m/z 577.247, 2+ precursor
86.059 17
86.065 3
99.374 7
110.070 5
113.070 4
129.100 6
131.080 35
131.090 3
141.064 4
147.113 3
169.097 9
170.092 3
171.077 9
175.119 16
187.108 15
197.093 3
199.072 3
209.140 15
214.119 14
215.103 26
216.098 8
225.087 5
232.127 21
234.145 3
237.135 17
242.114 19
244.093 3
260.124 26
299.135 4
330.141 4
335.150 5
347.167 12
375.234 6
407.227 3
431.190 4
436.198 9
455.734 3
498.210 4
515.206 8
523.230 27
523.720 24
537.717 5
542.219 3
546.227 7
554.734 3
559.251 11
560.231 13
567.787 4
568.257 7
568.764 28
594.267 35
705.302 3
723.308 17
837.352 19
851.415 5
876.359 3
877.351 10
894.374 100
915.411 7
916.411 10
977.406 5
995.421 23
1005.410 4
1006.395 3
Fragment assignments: 131.080 is a(1); 175.119 is y(1); 216.098 is internal NE-CO; 232.127 is a(2); 242.114 is b(2)-H2O; 244.093 is internal NE; 260.124 is b(2); 299.135 is b(3)-H2O; 335.150 is y(2); 431.190 is b(4); 436.198 is y(3); 498.210 is y(9)^2+; 523.230 is y(4); 542.219 is b(5)-H2O; 560.231 is b(5); 594.267 is y(5); 705.302 is y(6)-H2O; 723.308 is y(6); 837.352 is y(7); 876.359 is y(8)-H2O; 877.351 is y(8)-NH3; 894.374 is y(8); 977.406 is y(9)-H2O; 995.421 is y(9)
Best match: (+57.02)-TTGNEASTC(+57.02)R
Match probability: 0.80
Other possibilities: something else 0.20
Neutral mass: 1152.479 Da

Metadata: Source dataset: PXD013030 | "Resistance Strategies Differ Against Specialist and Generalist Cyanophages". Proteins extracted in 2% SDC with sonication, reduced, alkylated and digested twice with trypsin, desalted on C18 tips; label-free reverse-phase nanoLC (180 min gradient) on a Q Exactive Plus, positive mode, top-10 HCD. Recorded for this sample: organism: Synechococcus; treatment: cyanophage infection. Digested with trypsin. MS/MS fragmentation: HCD.